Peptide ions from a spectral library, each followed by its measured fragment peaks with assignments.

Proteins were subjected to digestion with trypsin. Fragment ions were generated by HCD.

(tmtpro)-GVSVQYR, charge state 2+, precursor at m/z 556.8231
101.071	100 [imm. Q]
110.072	176
112.087	93 [imm. R-NH3]
113.071	51
115.087	63
116.071	76
136.076	191 [imm. Y]
152.071	54
158.093	225 [y1-NH3]
175.119	535 [y1]
187.108	53
206.093	63
207.643	132
221.641	116
230.171	155
233.181	42
247.108	45
274.690	46
305.215	142 [cleaved tag]
315.166	46 [internal SVQ]
321.156	139 [y2-NH3]
323.225	38
335.696	188
338.183	90 [y2]
362.236	74 [b1]
370.207	132
414.279	102
431.205	67
432.188	66
442.274	489
444.291	54
449.214	73 [y3-NH3]
451.320	144
461.305	106 [b2]
466.241	45 [y3]
485.290	39
490.310	40
497.810	98
524.801	70
530.332	81 [b3-H2O]
534.304	44
548.338	280 [b3]
548.375	120
565.309	38 [y4]
619.411	69 [a4]
629.394	50 [b4-H2O]
645.426	96
647.406	154 [b4]
652.341	49 [y5]
693.368	41
775.465	134 [b5]
883.477	81
934.483	42
935.484	89
937.493	83
938.489	141
940.498	84
951.502	152
952.506	438
955.514	1000
957.523	554
982.506	39
983.509	67
994.613	221
Conf.: 99%

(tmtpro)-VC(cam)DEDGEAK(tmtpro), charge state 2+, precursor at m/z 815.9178
138.055	103
174.153	75
175.156	79
179.170	61
230.170	919
232.177	147
233.181	226
248.194	83
305.215	741 [cleaved tag]
376.288	479 [a1]
388.288	165
404.283	877 [b1]
406.262	269
418.298	62
451.320	921 [y1]
519.347	147
520.136	65 [internal C(cam)DED]
522.358	584 [y2]
564.313	155 [b2]
579.380	160
647.405	150
651.401	121 [y3]
679.341	618 [b3]
708.422	1000 [y4]
740.935	181
748.452	76
774.947	65
775.443	98
776.446	153
780.389	61 [a4]
783.455	72
783.955	874
791.458	91
806.903	69
808.382	151 [b4]
823.449	194 [y5]
859.486	62
920.506	73
923.411	865 [b5]
934.479	74 [y6-H2O]
952.491	297 [y6]
980.435	128 [b6]
988.533	99
1048.562	74
1067.517	102 [y7]
1081.482	128 [a7]
1109.474	481 [b7]
1116.586	75
1180.507	265 [b8]
1198.520	61
1227.547	328 [y8]
1326.613	150
1401.659	175
1405.769	139
1406.766	295
1409.780	269
1410.781	305
1455.684	81
1456.688	148
1457.685	156
1469.677	168
1470.682	347
1473.697	493
1474.699	924
Conf.: 99%

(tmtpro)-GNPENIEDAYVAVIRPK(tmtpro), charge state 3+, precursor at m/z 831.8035
110.072	518
120.081	311
136.076	172 [imm. Y]
227.103	88 [internal PE]
230.171	444
232.177	141
233.181	254
305.215	317 [cleaved tag]
323.225	1000
341.146	187 [internal NPE]
362.236	229 [b1]
388.288	182
392.247	120
408.712	136
448.285	157 [a2]
451.321	638 [y1]
465.255	161
476.279	890 [b2]
505.331	199
523.336	103
529.777	75
541.368	133
548.374	515 [y2]
564.405	193
587.291	87
604.401	388
622.808	119
632.369	155
660.921	369 [y9^2+]
677.490	89
687.446	149 [y3-NH3]
702.375	267 [b4]
704.475	129 [y3]
713.465	106
741.459	236
782.955	103 [y11^2+]
799.981	81
808.530	99
816.417	445 [b5]
817.558	154 [y4]
839.493	81 [y12^2+]
896.520	102 [y13^2+]
916.628	148 [y5]
929.501	183 [b6]
987.665	470 [y6]
1009.566	341 [y15^2+]
1058.542	97 [b7]
1086.735	281 [y7]
1158.624	121
1161.127	96
1166.632	234
1167.135	668
1173.571	200 [b8]
1244.614	110 [b9]
1249.801	202 [y8]
1320.833	300 [y9]
1407.672	83 [b10]
1435.861	267 [y10]
1564.905	430 [y11]
1677.995	142 [y12]
1792.034	128 [y13]
1857.977	79
2018.129	140 [y15]
2173.124	125
Conf.: 99%